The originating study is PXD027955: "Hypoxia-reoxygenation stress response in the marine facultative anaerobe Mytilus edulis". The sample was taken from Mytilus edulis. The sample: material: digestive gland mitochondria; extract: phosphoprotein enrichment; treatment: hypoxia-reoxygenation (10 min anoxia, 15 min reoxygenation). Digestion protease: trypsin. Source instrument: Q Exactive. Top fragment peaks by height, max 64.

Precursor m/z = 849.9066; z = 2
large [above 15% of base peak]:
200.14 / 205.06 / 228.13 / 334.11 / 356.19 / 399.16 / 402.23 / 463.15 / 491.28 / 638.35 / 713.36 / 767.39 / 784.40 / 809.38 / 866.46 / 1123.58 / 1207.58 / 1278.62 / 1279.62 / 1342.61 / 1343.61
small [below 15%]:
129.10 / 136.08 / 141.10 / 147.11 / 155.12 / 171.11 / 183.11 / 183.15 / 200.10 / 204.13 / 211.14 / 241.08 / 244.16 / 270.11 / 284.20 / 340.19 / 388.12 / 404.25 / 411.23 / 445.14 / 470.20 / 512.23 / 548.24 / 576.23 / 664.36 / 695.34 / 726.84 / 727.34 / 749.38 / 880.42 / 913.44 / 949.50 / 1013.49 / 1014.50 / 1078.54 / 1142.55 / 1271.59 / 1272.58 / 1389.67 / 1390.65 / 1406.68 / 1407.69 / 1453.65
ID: M[+15.9949]GEEIPLEAPWDAPK
Probability: 0.99
Modifications: oxidation on M1; Calculated monoisotopic mass: 1697.7971 Da; Precursor error: +0.9 ppm; Intensity explained: 34%; Cleavages seen: 9 of 14; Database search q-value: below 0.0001; Source protein: Amine oxidase (MEDL_63363, A0A8S3VA73); Location: 650-664; Order not fixed by the main ion series: M1-G2, P6-L7, P10-A13
Annotation:
147.11  y1
244.16  y2
713.36  y6
784.40  y7
913.44  y8
1123.58  y10
205.06  b2
334.11  b3
463.15  b4
576.23  b5
129.10  y1-18
270.11  b3-64
445.14  b4-18
512.23  b5-64
548.24  a5
340.19  internal-EIP
411.23  internal-PLEA
470.20  internal-APWD
Apparently also in the isolation window: NIQAEEM[+15.9949]VEFSSGLK (2+, m/z 849.41): b2 228.13, b3 356.19, y4 404.25, y5 491.28, y6 638.35, y7 767.39, y8 866.46, y9 1013.49, y11 1271.59, y12 1342.61